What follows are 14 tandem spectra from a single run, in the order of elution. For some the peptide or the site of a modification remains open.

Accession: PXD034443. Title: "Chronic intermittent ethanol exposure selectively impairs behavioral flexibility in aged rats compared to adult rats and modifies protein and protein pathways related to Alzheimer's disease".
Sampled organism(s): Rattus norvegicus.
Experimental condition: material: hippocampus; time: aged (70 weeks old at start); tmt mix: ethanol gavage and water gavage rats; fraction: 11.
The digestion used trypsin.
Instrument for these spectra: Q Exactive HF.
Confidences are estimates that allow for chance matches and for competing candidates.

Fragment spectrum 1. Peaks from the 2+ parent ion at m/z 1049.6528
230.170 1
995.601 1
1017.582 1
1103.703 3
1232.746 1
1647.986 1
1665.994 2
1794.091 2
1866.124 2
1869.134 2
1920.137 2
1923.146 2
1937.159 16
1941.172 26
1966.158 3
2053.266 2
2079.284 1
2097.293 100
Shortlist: {"(tmtpro)-K(tmtpro)EEPTK(tmtpro)K(tmtpro) with a sodium ion in place of a proton (+21.982 Da); the site is not settled": "possible, 40%"}
Fragment matches:
| m/z | ion |
|---|---|
| 1232.746 | y5+ |
| 1017.582 | b3+ +(tmtpro)-K(tmtpro)EE(na) |
| 1647.986 | b6+ +PTK(tmtpro) |

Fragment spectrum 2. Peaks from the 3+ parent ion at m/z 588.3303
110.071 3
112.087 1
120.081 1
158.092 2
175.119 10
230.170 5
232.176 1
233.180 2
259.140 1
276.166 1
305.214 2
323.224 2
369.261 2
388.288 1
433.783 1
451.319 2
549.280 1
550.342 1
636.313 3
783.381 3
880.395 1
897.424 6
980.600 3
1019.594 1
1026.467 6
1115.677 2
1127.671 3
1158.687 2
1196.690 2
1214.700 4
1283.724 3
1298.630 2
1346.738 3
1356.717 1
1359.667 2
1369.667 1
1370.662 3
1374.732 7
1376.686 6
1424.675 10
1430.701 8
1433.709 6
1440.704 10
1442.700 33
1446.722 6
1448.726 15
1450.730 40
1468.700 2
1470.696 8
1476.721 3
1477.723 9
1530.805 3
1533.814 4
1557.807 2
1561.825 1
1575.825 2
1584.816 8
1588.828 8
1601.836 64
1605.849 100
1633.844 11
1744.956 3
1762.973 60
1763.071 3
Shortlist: {"(tmtpro)-K(tmtpro)ENFSC(cam)LTR": "probable, 90%"}
Fragment matches:
| m/z | ion |
|---|---|
| 175.119 | y1+ +R |
| 276.166 | y2+ +T |
| 549.280 | y4+ +C(cam)L |
| 636.313 | y5+ +S |
| 783.381 | y6+ +F |
| 897.424 | y7+ +N |
| 1026.467 | y8+ +E |
| 369.261 | b1++ +(tmtpro)-K(tmtpro) |
| 433.783 | b2++ +E |
| 980.600 | b3+ +N |
| 1127.671 | b4+ +F |
| 1214.700 | b5+ +S |
| 1374.732 | b6+ +C(cam) |
| 158.092 | y1-NH3+ |
| 259.140 | y2-NH3+ |
| 880.395 | y7-NH3+ |
| 1196.690 | b5-H2O+ |
| 1356.717 | b6-H2O+ |
| 1346.738 | a6+ |
| 1762.973 | prec+ |
| 112.087 | Imm-R-NH3 |
| 120.081 | Imm-F |
| 305.214 | whole tag |

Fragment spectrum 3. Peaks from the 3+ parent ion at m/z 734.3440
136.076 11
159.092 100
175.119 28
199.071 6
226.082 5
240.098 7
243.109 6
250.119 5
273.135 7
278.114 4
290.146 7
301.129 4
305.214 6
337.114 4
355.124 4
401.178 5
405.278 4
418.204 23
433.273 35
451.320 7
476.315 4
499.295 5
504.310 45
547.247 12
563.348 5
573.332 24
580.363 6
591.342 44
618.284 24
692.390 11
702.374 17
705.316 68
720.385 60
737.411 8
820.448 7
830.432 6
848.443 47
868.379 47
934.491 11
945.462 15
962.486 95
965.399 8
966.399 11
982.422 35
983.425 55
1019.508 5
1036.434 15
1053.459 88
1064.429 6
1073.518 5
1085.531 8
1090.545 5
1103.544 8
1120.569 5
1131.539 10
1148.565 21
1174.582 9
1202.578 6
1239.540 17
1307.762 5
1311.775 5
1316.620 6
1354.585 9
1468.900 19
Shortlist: {"(tmtpro)-QASEQNWANYSAEQN(deam)R": "confident, 99%"}
Fragment matches:
| m/z | ion |
|---|---|
| 175.119 | y1+ +R |
| 290.146 | y2+ +N(deam) |
| 418.204 | y3+ +Q |
| 547.247 | y4+ +E |
| 618.284 | y5+ +A |
| 705.316 | y6+ +S |
| 868.379 | y7+ +Y |
| 982.422 | y8+ +N |
| 1053.459 | y9+ +A |
| 1239.540 | y10+ +W |
| 433.273 | b1+ +(tmtpro)-Q |
| 504.310 | b2+ +A |
| 591.342 | b3+ +S |
| 720.385 | b4+ +E |
| 848.443 | b5+ +Q |
| 962.486 | b6+ +N |
| 1148.565 | b7+ +W |
| 401.178 | y3-NH3+ |
| 301.129 | y5-NH3++ |
| 965.399 | y8-NH3+ |
| 1036.434 | y9-NH3+ |
| 573.332 | b3-H2O+ |
| 702.374 | b4-H2O+ |
| 830.432 | b5-H2O+ |
| 945.462 | b6-NH3+ |
| 1131.539 | b7-NH3+ |
| 1202.578 | b8-NH3+ |
| 1316.620 | b9-NH3+ |
| 405.278 | a1+ |
| 476.315 | a2+ |
| 563.348 | a3+ |
| 692.390 | a4+ |
| 820.448 | a5+ |
| 934.491 | a6+ |
| 1120.569 | a7+ |
| 243.109 | int(QN) |
| 250.119 | int(NY-CO) |
| 278.114 | int(NY) |
| 136.076 | Imm-Y |
| 159.092 | Imm-W |
| 305.214 | whole tag |

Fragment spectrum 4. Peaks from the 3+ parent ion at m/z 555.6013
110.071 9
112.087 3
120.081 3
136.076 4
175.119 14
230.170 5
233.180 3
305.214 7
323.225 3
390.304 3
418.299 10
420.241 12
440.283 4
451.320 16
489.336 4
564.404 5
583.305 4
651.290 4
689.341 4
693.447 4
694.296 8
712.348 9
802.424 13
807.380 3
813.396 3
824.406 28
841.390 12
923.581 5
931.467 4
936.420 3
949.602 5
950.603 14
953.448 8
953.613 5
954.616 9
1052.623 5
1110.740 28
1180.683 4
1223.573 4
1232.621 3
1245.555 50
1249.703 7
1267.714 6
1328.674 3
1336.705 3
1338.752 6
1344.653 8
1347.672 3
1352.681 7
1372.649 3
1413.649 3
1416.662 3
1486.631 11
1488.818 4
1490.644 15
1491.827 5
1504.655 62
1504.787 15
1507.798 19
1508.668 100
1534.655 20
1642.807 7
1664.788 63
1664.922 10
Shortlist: {"(tmtpro)-DYEEIGPSIC(cam)R + a sodium ion in place of a proton (+21.982 Da) (site open)": "probable, 90%"}
Fragment matches:
| m/z | ion |
|---|---|
| 175.119 | y1+ +R |
| 689.341 | y6+ |
| 802.424 | y7+ +I |
| 953.448 | y8+ +E(na) |
| 1245.555 | y10+ +YE |
| 420.241 | b1+ +(tmtpro)-D |
| 583.305 | b2+ +Y |
| 712.348 | b3+ +E |
| 936.420 | y8-NH3+ |
| 1664.788 | prec+ |
| 112.087 | Imm-R-NH3 |
| 136.076 | Imm-Y |
| 305.214 | whole tag |

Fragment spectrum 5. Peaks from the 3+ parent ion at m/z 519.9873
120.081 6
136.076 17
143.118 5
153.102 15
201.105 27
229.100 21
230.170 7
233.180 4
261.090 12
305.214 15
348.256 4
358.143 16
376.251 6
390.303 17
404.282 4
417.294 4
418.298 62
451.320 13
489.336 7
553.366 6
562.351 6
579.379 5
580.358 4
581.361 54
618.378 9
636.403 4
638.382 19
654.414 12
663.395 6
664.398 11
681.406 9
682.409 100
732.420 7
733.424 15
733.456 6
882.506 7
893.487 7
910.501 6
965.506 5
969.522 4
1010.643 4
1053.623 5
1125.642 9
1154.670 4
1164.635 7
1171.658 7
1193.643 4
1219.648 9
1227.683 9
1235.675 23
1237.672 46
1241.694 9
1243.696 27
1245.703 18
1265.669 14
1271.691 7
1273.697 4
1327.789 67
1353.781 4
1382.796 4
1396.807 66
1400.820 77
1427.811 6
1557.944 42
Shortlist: unidentified

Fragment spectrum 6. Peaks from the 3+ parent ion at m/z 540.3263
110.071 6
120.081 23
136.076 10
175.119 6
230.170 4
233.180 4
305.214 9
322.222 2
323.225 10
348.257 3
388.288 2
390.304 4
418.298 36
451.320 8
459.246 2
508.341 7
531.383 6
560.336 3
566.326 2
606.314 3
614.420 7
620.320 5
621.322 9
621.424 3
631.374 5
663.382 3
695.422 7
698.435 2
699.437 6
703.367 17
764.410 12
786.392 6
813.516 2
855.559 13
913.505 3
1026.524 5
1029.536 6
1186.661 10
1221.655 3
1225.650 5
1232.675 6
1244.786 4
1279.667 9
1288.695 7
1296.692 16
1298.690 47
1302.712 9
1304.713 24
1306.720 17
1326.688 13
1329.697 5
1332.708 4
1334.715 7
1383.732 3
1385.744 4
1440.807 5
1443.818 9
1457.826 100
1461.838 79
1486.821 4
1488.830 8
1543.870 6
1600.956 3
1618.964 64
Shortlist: {"(tmtpro)-SGLSDIVLGK(tmtpro) plus a sodium ion in place of a proton (+21.982 Da), site not determined": "unlikely, 30%", "(tmtpro)-IHDRGNIGK(tmtpro) isolated at M+1": "unlikely, 5%"}
Fragment matches (best match):
| m/z | ion |
|---|---|
| 451.320 | y1+ +K(tmtpro) |
| 508.341 | y2+ +G |
| 621.424 | y3+ +L |
| 786.392 | b5+ |
| 631.374 | b4-H2O+ |
| 1618.964 | prec+ |
| 305.214 | whole tag |

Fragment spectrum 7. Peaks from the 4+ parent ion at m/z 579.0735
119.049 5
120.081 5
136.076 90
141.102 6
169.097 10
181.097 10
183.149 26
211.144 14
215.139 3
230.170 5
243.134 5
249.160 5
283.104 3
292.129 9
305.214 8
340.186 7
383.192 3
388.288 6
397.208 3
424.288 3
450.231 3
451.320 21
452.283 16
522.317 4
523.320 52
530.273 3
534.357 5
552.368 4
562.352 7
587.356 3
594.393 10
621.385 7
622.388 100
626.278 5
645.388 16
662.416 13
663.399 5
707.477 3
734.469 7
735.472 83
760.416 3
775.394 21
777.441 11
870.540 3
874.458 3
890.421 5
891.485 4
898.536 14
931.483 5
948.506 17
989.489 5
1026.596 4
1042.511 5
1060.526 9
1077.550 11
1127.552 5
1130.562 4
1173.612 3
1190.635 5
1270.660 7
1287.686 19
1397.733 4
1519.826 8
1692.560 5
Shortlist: {"(tmtpro)-FAVLYQPLEGNDQT(-h2o)K(tmtpro)": "likely, 75%", "(tmtpro)-FAVLYQPLEGND(-h2o)QTK(tmtpro)": "unlikely, 15%"}
Fragment matches (best match):
| m/z | ion |
|---|---|
| 451.320 | y1+ +K(tmtpro) |
| 534.357 | y2+ +T(-h2o) |
| 662.416 | y3+ +Q |
| 777.441 | y4+ +D |
| 891.485 | y5+ +N |
| 948.506 | y6+ +G |
| 1077.550 | y7+ +E |
| 1190.635 | y8+ +L |
| 1287.686 | y9+ +P |
| 452.283 | b1+ +(tmtpro)-F |
| 523.320 | b2+ +A |
| 622.388 | b3+ +V |
| 735.472 | b4+ +L |
| 898.536 | b5+ +Y |
| 1026.596 | b6+ +Q |
| 645.388 | y3-NH3+ |
| 760.416 | y4-NH3+ |
| 874.458 | y5-NH3+ |
| 931.483 | y6-NH3+ |
| 1060.526 | y7-NH3+ |
| 530.273 | y7-H2O++ |
| 1173.612 | y8-NH3+ |
| 1270.660 | y9-NH3+ |
| 1397.733 | y10-H2O+ |
| 424.288 | a1+ |
| 594.393 | a3+ |
| 707.477 | a4+ |
| 870.540 | a5+ |
| 183.149 | int(PL-CO) |
| 211.144 | int(PL) |
| 215.139 | int(LE-CO) |
| 243.134 | int(LE) |
| 292.129 | int(YQ) |
| 340.186 | int(PLE) |
| 397.208 | int(PLEG) |
| 626.278 | int(PLEGND) |
| 120.081 | Imm-F |
| 136.076 | Imm-Y |
| 305.214 | whole tag |

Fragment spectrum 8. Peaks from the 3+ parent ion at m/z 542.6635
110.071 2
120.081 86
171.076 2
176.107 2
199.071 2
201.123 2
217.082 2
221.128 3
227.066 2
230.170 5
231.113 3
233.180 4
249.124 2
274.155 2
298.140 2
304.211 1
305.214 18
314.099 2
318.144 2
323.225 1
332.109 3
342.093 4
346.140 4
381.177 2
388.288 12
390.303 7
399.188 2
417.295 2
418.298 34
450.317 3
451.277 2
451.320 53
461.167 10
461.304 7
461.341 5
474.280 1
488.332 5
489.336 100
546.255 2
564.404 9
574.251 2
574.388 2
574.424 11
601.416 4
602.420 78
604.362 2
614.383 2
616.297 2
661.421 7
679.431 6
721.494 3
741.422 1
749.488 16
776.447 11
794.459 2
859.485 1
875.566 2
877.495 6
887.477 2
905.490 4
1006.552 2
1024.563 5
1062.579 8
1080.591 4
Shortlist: {"(tmtpro)-LAIFT(-h2o)DDIK(tmtpro)": "likely, 75%", "(tmtpro)-LAIFTD(-h2o)DIK(tmtpro)": "unlikely, 15%"}
Fragment matches (best match):
| m/z | ion |
|---|---|
| 451.320 | y1+ +K(tmtpro) |
| 564.404 | y2+ +I |
| 679.431 | y3+ +D |
| 794.459 | y4+ +D |
| 877.495 | y5+ +T(-h2o) |
| 1024.563 | y6+ +F |
| 418.298 | b1+ +(tmtpro)-L |
| 489.336 | b2+ +A |
| 602.420 | b3+ +I |
| 749.488 | b4+ +F |
| 1062.579 | b7+ +T(-h2o)DD |
| 661.421 | y3-H2O+ |
| 776.447 | y4-H2O+ |
| 859.485 | y5-H2O+ |
| 1006.552 | y6-H2O+ |
| 390.303 | a1+ |
| 461.341 | a2+ |
| 574.424 | a3+ |
| 721.494 | a4+ |
| 171.076 | int(T(-h2o)D-CO) |
| 199.071 | int(T(-h2o)D) |
| 231.113 | int(FT(-h2o)) |
| 314.099 | int(T(-h2o)DD) |
| 346.140 | int(FT(-h2o)D) |
| 461.167 | int(FT(-h2o)DD) |
| 120.081 | Imm-F |
| 305.214 | whole tag |

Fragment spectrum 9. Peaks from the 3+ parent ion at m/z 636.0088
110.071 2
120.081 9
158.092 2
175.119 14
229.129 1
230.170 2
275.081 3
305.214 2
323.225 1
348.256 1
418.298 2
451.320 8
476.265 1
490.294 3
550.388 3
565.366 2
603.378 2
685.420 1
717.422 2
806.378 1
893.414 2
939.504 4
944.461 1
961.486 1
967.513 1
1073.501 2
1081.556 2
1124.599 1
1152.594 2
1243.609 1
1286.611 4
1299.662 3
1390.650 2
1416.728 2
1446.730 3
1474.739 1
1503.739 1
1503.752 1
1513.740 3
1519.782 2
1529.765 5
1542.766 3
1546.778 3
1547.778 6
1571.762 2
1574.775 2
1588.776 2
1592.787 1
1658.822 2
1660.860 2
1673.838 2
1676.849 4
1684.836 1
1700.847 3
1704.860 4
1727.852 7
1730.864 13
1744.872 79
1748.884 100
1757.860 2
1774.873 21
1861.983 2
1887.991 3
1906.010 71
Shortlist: {"(tmtpro)-ANINVENAFFTLAR and a sodium ion in place of a proton (+21.982 Da), position not fixed by the fragments": "probable, 90%"}
Fragment matches:
| m/z | ion |
|---|---|
| 175.119 | y1+ +R |
| 939.504 | y8+ |
| 1416.728 | y12+ |
| 490.294 | b2+ +(tmtpro)-AN |
| 603.378 | b3+ +I |
| 717.422 | b4+ +N |
| 967.513 | b6+ +VE(na) |
| 1081.556 | b7+ +N |
| 1152.594 | b8+ +A |
| 1299.662 | b9+ +F |
| 1446.730 | b10+ +F |
| 1547.778 | b11+ +T |
| 1660.860 | b12+ +L |
| 158.092 | y1-NH3+ |
| 229.129 | y2-NH3+ |
| 1073.501 | y9-NH3+ |
| 1286.611 | y11-NH3+ |
| 1513.740 | y13-NH3+ |
| 1529.765 | b11-H2O+ |
| 348.256 | a1+ |
| 1124.599 | a8+ |
| 1519.782 | a11+ |
| 1906.010 | prec+ |
| 120.081 | Imm-F |
| 305.214 | whole tag |

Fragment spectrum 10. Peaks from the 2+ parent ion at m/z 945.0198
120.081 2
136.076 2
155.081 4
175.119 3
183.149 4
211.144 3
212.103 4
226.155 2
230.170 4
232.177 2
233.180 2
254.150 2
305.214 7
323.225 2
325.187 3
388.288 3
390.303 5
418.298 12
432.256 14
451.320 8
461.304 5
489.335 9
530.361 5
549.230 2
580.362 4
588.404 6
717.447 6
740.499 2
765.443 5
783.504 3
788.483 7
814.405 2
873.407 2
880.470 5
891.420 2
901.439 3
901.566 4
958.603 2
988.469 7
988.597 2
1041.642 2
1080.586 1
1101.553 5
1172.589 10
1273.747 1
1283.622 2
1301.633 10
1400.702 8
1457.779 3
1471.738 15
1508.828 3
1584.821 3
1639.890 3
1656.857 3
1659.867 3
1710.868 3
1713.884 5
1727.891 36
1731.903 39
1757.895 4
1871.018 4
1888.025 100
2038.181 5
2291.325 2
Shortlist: {"(tmtpro)-LAVEALSSLDGD(-h2o)LSGR": "possible, 40%", "(tmtpro)-LAVEALSSLD(-h2o)GDLSGR": "possible, 40%"}
Fragment matches (best match):
| m/z | ion |
|---|---|
| 175.119 | y1+ +R |
| 432.256 | y4+ +LSG |
| 814.405 | y8+ |
| 901.439 | y9+ +S |
| 988.469 | y10+ +S |
| 1101.553 | y11+ +L |
| 1172.589 | y12+ +A |
| 1301.633 | y13+ +E |
| 1400.702 | y14+ +V |
| 1471.738 | y15+ +A |
| 418.298 | b1+ +(tmtpro)-L |
| 489.335 | b2+ +A |
| 588.404 | b3+ +V |
| 717.447 | b4+ +E |
| 788.483 | b5+ +A |
| 901.566 | b6+ +L |
| 988.597 | b7+ +S |
| 1457.779 | b12+ |
| 1283.622 | y13-H2O+ |
| 1639.890 | b14-H2O+ |
| 390.303 | a1+ |
| 305.214 | whole tag |

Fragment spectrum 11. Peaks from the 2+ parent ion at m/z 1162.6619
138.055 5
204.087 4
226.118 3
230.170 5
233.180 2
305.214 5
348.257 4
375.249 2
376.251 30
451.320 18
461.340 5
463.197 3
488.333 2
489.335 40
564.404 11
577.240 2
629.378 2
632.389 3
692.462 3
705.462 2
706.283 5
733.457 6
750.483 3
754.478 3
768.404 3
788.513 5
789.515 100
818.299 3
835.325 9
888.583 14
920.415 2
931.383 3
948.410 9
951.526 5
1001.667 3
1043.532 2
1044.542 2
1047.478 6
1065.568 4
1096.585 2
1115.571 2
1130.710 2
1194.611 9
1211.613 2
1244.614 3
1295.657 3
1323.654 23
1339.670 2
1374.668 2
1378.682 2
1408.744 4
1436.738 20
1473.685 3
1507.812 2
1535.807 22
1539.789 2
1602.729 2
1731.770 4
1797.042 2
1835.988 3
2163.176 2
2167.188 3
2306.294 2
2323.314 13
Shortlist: {"(tmtpro)-ALPFW(diox)NEEIVPQIK(tmtpro)": "probable, 90%"}
Fragment matches:
| m/z | ion |
|---|---|
| 451.320 | y1+ +K(tmtpro) |
| 564.404 | y2+ +I |
| 692.462 | y3+ +Q |
| 789.515 | y4+ +P |
| 888.583 | y5+ +V |
| 1001.667 | y6+ +I |
| 1130.710 | y7+ +E |
| 1835.988 | y12+ |
| 376.251 | b1+ +(tmtpro)-A |
| 489.335 | b2+ +L |
| 733.457 | b4+ +PF |
| 951.526 | b5+ +W(diox) |
| 1065.568 | b6+ +N |
| 1194.611 | b7+ +E |
| 1323.654 | b8+ +E |
| 1436.738 | b9+ +I |
| 1535.807 | b10+ +V |
| 348.257 | a1+ |
| 461.340 | a2+ |
| 705.462 | a4+ |
| 1295.657 | a8+ |
| 1408.744 | a9+ |
| 1507.812 | a10+ |
| 226.118 | int(PQ) |
| 463.197 | int(PFW(diox)) |
| 577.240 | int(PFW(diox)N) |
| 706.283 | int(PFW(diox)NE) |
| 835.325 | int(PFW(diox)NEE) |
| 305.214 | whole tag |

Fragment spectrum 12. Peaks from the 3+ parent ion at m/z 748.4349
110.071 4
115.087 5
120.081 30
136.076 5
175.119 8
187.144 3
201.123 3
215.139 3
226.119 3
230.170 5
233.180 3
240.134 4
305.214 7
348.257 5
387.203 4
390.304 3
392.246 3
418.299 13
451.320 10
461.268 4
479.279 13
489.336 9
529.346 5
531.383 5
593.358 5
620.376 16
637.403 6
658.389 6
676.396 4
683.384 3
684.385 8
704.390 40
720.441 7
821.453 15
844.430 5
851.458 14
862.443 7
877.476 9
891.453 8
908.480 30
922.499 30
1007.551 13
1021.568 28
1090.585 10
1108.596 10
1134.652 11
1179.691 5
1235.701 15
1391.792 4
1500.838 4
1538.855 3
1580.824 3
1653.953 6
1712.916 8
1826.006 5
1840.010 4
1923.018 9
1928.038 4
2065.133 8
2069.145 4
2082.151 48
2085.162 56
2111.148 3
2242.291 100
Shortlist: {"(tmtpro)-ILPDQFSPLNEVLK(tmtpro) plus a sodium ion in place of a proton (+21.982 Da), site not determined": "unlikely, 20%", "(tmtpro)-LLSFQRHFHESRLLR": "unlikely, 10%"}
Fragment matches (best match):
| m/z | ion |
|---|---|
| 451.320 | y1+ +K(tmtpro) |
| 1500.838 | y10+ |
| 1712.916 | y12+ +PD |
| 1826.006 | y13+ +L |
| 418.299 | b1+ +(tmtpro)-I |
| 531.383 | b2+ +L |
| 1580.824 | b11+ |
| 390.304 | a1+ |
| 120.081 | Imm-F |
| 305.214 | whole tag |

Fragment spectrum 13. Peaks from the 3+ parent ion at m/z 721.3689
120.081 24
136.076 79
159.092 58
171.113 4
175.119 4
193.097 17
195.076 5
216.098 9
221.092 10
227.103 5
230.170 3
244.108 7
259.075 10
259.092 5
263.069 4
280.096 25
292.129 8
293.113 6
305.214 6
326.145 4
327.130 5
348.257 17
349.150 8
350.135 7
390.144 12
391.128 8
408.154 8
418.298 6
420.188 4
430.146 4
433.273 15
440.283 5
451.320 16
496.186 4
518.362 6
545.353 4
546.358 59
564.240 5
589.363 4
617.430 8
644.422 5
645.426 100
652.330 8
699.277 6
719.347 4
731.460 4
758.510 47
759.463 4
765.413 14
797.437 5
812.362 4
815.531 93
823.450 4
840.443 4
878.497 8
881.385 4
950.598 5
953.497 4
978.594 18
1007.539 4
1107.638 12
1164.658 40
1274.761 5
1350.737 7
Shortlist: {"(tmtpro)-GALVLGYEGWLAGYQM(ox)N": "confident, 99%"}
Fragment matches:
| m/z | ion |
|---|---|
| 280.096 | y2+ +M(ox)N |
| 408.154 | y3+ +Q |
| 699.277 | y6+ +AGY |
| 812.362 | y7+ +L |
| 433.273 | b2+ +(tmtpro)-GA |
| 546.358 | b3+ +L |
| 645.426 | b4+ +V |
| 758.510 | b5+ +L |
| 815.531 | b6+ +G |
| 978.594 | b7+ +Y |
| 1107.638 | b8+ +E |
| 1164.658 | b9+ +G |
| 1350.737 | b10+ +W |
| 216.098 | y2-CH4SO+ |
| 263.069 | y2-NH3+ |
| 390.144 | y3-H2O+ |
| 391.128 | y3-NH3+ |
| 564.240 | y5-CH4SO+ |
| 518.362 | a3+ |
| 617.430 | a4+ |
| 950.598 | a7+ |
| 171.113 | int(LG) |
| 193.097 | int(GY-CO) |
| 221.092 | int(GY) |
| 244.108 | int(GW) |
| 292.129 | int(YQ) |
| 293.113 | int(YE) |
| 349.150 | int(GYQ) |
| 350.135 | int(GYE) |
| 420.188 | int(AGYQ) |
| 496.186 | int(GYQM(ox)) |
| 136.076 | Imm-Y |
| 159.092 | Imm-W |
| 305.214 | whole tag |

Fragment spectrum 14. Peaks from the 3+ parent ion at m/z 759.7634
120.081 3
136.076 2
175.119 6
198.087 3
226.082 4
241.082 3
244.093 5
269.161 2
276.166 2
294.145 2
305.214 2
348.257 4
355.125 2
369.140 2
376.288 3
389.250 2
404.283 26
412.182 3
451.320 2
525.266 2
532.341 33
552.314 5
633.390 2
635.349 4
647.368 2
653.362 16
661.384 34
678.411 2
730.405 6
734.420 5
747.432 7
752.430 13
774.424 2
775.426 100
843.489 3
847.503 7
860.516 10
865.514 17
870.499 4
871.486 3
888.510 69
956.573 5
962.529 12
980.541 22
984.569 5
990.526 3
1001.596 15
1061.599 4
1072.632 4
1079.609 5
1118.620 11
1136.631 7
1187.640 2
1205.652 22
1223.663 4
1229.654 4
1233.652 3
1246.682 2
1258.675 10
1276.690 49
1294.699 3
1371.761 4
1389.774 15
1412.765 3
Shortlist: {"(tmtpro)-VQENLLAS(-h2o)GVDLVTYITR": "likely, 70%", "(tmtpro)-VQENLLASGVD(-h2o)LVTYITR": "unlikely, 15%"}
Fragment matches (best match):
| m/z | ion |
|---|---|
| 175.119 | y1+ +R |
| 276.166 | y2+ +T |
| 389.250 | y3+ +I |
| 552.314 | y4+ +Y |
| 653.362 | y5+ +T |
| 752.430 | y6+ +V |
| 865.514 | y7+ +L |
| 980.541 | y8+ +D |
| 1079.609 | y9+ +V |
| 1136.631 | y10+ +G |
| 1205.652 | y11+ +S(-h2o) |
| 1276.690 | y12+ +A |
| 1389.774 | y13+ +L |
| 404.283 | b1+ +(tmtpro)-V |
| 532.341 | b2+ +Q |
| 661.384 | b3+ +E |
| 775.426 | b4+ +N |
| 888.510 | b5+ +L |
| 1001.596 | b6+ +L |
| 1072.632 | b7+ +A |
| 1412.765 | b11+ |
| 635.349 | y5-H2O+ |
| 734.420 | y6-H2O+ |
| 847.503 | y7-H2O+ |
| 962.529 | y8-H2O+ |
| 1061.599 | y9-H2O+ |
| 1118.620 | y10-H2O+ |
| 1187.640 | y11-H2O+ |
| 1258.675 | y12-H2O+ |
| 1371.761 | y13-H2O+ |
| 870.499 | b5-H2O+ |
| 871.486 | b5-NH3+ |
| 984.569 | b6-NH3+ |
| 376.288 | a1+ |
| 633.390 | a3+ |
| 747.432 | a4+ |
| 860.516 | a5+ |
| 198.087 | int(AS(-h2o)G) |
| 226.082 | int(EN-H2O) |
| 244.093 | int(EN) |
| 136.076 | Imm-Y |
| 305.214 | whole tag |